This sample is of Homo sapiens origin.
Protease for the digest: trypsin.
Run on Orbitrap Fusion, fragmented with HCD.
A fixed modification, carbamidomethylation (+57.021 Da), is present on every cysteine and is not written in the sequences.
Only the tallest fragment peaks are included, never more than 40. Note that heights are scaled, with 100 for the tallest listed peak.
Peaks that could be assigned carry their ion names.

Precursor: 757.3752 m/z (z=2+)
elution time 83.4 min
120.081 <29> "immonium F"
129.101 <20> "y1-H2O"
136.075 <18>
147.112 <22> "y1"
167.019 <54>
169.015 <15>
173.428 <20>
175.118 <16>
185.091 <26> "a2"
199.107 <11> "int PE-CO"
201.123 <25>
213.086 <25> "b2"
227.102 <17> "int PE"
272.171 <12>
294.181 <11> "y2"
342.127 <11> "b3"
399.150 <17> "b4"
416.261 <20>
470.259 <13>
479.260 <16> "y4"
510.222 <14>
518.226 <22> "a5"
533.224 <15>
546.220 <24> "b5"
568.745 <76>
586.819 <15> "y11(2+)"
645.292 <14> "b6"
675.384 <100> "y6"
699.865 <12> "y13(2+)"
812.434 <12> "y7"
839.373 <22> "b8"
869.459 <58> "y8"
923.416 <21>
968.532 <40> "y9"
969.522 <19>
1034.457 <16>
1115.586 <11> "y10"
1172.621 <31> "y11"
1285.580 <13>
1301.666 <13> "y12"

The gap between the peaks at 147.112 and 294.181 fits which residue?
gap=147.069; residue=phenylalanine (F); residue mass=147.068

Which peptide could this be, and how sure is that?
DPEGFVGHPVNAFK
P(correct): 0.99

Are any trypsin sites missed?
No missed sites.

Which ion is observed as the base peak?
m/z 675.384: y6, the last 6 residues (PVNAFK), charge 1+.